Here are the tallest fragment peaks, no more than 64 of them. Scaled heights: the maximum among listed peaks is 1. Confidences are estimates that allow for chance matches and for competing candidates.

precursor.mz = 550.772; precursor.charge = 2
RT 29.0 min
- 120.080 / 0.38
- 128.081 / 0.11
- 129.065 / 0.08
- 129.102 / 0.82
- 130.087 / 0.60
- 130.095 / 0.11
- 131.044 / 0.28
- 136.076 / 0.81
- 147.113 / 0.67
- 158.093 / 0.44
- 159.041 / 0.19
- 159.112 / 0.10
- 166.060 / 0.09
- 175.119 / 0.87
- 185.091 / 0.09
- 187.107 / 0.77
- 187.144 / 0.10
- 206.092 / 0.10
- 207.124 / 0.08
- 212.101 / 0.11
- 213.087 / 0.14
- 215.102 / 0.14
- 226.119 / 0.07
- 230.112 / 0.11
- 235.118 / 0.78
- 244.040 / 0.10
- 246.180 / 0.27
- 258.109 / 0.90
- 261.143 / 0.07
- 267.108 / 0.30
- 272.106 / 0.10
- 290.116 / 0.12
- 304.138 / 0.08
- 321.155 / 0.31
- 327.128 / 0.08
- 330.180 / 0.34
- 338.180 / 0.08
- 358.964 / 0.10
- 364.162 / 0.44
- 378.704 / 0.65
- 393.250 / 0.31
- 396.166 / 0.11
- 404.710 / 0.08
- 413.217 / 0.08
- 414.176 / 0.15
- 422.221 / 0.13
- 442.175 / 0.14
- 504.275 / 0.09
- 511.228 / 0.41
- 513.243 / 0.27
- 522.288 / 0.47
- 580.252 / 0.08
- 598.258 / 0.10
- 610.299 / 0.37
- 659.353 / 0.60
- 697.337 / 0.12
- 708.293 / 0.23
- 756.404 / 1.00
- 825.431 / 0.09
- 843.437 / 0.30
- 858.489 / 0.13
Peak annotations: 147.113 = y1; 246.180 = y2; 393.250 = y3; 522.288 = y4; 659.353 = y5; 330.180 = y5++; 756.404 = y6; 378.704 = y6++; 843.437 = y7; 422.221 = y7++; 159.041 = b1; 258.109 = b2; 708.293 = b6; 129.102 = y1-H2O; 130.087 = y1-NH3; 504.275 = y4-H2O; 825.431 = y7-H2O; 413.217 = y7-H2O++; 327.128 = b3-H2O; 131.044 = a1; 230.112 = a2; 159.112 = internal VS-CO; 185.091 = internal SP; 187.107 = internal VS; 207.124 = internal PH-CO; 235.118 = internal PH; 267.108 = internal HE; 364.162 = internal PHE; 396.166 = internal HEF-H2O; 414.176 = internal HEF; 511.228 = internal PHEF; 513.243 = internal HEFV; 610.299 = internal PHEFV; 120.080 = imm F
Proposed sequence: (+43.01)-DVSPHEFVK
Confidence in the match: good
Monoisotopic mass: 1099.5298 Da
Explained intensity: 72%
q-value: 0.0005
Organism: Arabidopsis thaliana
Precursor neutral mass: 1099.529 Da
Order not fixed by the main ion series: none

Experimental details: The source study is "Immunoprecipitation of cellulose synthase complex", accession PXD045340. The sample is from Arabidopsis thaliana. Conditions of this sample: material: seedlings; genotype: expressing LTi6b-GFP; treatment: control bait LTi6b-GFP; time: 10 days old; extract: GFP-Trap immunoprecipitation, on-bead trypsin digest. Digest: trypsin. The instrument in this experiment was Q Exactive; ions were fragmented by HCD.